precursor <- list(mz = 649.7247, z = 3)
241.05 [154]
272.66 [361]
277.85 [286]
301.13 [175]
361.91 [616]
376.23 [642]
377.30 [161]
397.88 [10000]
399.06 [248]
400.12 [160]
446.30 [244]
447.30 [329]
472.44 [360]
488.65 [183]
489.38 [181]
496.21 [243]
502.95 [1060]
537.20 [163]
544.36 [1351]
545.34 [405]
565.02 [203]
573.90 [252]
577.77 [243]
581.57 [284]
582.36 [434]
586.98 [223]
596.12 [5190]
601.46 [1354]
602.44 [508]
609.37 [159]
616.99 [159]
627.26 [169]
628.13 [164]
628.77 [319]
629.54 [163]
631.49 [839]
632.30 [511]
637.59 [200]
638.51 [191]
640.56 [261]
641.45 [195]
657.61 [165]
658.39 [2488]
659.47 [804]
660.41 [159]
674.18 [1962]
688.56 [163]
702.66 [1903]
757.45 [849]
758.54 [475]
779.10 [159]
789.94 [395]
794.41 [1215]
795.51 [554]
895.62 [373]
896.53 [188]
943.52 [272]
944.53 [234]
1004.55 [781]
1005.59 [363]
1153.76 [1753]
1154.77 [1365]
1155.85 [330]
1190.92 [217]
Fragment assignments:
y1 +K[+229.1629] 376.23
y2 +A 447.30
y3 +P 544.36
y3^2 272.66
y4 +G 601.46
y5 +G 658.39
y6 +V 757.45
y7 +W 943.52
y7^2 472.44
y9 +PI 1153.76
b3 +[+229.1629]-RPV 582.36
b5 +PD 794.41
b5^2 397.88
b6^2 +P 446.30
b7 +I 1004.55
b7^2 502.95
b8^2 +W 596.12
b10^2 +VG 674.18
b11^2 +G 702.66
y1 iso1 377.30
y3 iso1 545.34
y4 iso1 602.44
y5 iso1 659.47
y6 iso1 758.54
b5 iso1 795.51
b7 iso1 1005.59
y9 iso1 1154.77
Peptide matches:
- [+229.1629]-RPVPDPIWVGGPAK[+229.1629] - 99%
Error: +0.8 ppm
Matched intensity: 80%
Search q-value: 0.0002
Species: Paratrimastix pyriformis
Observed mass: 1946.152 Da
Order taken from the database: R1-V3, P4-D5

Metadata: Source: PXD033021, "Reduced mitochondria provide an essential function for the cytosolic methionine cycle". Organism: Paratrimastix pyriformis. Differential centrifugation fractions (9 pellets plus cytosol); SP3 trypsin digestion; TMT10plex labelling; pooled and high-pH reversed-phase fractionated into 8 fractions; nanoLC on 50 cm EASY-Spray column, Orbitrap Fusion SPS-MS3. Recorded for this sample: material: cells; tmt channels: differential centrifugation subcellular fractions (LOPIT). Digestion was done with trypsin. Recorded with CID fragmentation (instrument: Orbitrap Fusion). Fragment masses are of low resolution, good to about 0.5 m/z.